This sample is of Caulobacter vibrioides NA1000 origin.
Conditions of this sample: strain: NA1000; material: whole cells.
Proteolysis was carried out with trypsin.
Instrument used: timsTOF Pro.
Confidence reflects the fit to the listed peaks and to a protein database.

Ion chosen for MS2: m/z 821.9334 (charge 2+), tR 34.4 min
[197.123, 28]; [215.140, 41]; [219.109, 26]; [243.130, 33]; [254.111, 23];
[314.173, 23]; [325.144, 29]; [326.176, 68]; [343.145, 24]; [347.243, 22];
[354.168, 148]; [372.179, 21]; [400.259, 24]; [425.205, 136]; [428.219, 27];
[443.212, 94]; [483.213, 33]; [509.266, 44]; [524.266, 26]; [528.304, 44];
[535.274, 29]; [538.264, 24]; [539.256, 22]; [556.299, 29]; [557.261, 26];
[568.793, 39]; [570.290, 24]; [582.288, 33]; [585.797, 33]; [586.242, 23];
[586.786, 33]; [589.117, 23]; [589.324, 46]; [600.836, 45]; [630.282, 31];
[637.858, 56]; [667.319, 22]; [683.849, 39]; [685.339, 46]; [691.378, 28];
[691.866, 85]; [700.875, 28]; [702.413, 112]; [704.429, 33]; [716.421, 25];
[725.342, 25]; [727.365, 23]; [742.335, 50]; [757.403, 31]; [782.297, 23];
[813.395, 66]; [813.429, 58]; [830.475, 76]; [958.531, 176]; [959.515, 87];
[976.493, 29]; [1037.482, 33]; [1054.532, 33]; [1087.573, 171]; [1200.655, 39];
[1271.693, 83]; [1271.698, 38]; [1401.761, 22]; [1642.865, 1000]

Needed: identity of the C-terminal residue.
Residue: lysine (K).

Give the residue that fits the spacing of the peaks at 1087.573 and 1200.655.
Gap: 113.082 | Match: leucine or isoleucine (L/I) | Residue mass: 113.084

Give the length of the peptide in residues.
Length: 15 residues.

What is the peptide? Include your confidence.
#1 ELEALEGAQINEAKK (0.99)

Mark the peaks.
a2	215.14
b2	243.13
internal LEA	314.17
b3-H2O	354.17
b3	372.18
b4-H2O	425.21
b4	443.21
a5	528.30
b5	556.30
y5	589.32
y11(2+)	600.84
b6-H2O	667.32
b6	685.34
y13-H2O(2+)	691.87
y13(2+)	700.88
y6	702.41
y14(2+)	757.40
b8	813.40
precursor-NH3(2+)	813.43
y7	830.48
y9	958.53
b10	1054.53
y10	1087.57
y11	1200.66
y12	1271.69
precursor	1642.87

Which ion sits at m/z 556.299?
The ion b5 accounts for m/z 556.299: the first 5 residues (ELEAL), charge 1+.

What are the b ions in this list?
b2, b3, b4, b5, b6, b8 and b10.

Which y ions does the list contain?
y5, y6, y7, y9, y10, y11, y12, y13 and y14.